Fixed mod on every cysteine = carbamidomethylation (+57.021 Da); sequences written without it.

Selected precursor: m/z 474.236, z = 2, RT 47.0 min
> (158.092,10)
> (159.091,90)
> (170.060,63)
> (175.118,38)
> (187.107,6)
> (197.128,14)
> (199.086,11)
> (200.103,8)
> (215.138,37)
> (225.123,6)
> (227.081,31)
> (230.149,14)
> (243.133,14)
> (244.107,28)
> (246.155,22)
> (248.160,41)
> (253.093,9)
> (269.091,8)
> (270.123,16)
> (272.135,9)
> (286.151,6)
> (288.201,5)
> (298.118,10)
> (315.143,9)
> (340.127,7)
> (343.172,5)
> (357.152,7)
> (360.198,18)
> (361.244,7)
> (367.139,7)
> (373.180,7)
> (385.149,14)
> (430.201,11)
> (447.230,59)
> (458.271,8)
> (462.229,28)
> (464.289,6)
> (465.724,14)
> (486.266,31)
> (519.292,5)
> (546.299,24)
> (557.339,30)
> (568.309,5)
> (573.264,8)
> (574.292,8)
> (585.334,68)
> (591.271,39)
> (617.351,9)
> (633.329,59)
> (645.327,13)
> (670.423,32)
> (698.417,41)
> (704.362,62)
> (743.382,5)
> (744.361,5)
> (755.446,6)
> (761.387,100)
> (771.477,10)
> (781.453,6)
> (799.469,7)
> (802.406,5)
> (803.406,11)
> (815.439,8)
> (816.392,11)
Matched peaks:
y1-NH3: 158.092
W immonium: 159.091
y1: 175.118
int. SV: 187.107
b2: 244.107
y2-NH3: 286.151
b3: 315.143
y3-NH3: 343.172
y3: 360.198
y4-NH3: 430.201
y4: 447.230
parent-NH3++: 465.724
y5: 546.299
y6: 633.329
y7: 704.362
y8-H2O: 743.382
y8-NH3: 744.361
y8: 761.387
Candidates:
* WGASVSGQR (99%)
Modified residues: none
Calculated monoisotopic mass: 946.4621 Da
Matched intensity: 42%
Bond coverage: 7 of 8
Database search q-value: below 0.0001
From protein: PQQ enzyme repeat family protein (SPO2329, Q5LR03)
Residues: 252-260
Residues the ladder does not order: G7-Q8
Likely also present: RDTLVLTK [z=2] - y2 248.160, b2 272.135, y3 361.244, b3 373.180, b4 486.266, b5 585.334, b6 698.417, b7 799.469

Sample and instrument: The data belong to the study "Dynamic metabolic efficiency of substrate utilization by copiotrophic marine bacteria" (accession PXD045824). Species in the dataset: Alteromonas macleodii and Ruegeria pomeroyi DSS-3. Sample details: strain: DSS-3; material: cells; medium: acetate. Digestion enzyme: trypsin. Instrument used: Orbitrap Fusion.